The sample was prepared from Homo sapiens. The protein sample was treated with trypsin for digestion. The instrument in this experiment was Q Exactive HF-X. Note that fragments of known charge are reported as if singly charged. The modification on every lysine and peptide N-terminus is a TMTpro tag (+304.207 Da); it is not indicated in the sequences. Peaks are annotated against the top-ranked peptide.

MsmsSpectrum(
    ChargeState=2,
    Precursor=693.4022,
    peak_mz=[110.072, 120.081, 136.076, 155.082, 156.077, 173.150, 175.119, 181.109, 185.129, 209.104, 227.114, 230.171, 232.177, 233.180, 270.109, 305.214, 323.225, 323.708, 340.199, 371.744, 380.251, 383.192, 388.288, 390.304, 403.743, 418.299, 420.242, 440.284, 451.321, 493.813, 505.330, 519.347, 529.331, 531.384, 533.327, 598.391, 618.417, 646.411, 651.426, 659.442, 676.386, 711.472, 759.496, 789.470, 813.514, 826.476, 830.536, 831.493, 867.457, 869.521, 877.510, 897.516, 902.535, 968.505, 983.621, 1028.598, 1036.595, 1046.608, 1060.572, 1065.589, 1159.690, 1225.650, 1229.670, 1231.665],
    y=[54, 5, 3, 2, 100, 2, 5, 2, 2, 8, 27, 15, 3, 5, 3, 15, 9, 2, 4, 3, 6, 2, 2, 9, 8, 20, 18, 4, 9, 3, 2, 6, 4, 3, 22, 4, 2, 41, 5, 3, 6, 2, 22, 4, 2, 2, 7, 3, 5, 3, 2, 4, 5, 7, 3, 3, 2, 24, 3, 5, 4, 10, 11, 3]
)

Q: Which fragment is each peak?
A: 110.072: Imm-H, 156.077: y1, 185.129: int. LA, 209.104: y2-H2O, 227.114: y2, 305.214: cleaved tag, 340.199: y3, 420.242: b1, 505.330: a2, 533.327: b2, 618.417: a3, 646.411: b3, 759.496: b4, 830.536: b5, 1028.598: b7-H2O, 1046.608: b7, 1159.690: b8

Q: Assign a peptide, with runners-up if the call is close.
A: DIILATDLAH - 0.99

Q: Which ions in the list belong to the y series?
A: y1, y2 and y3.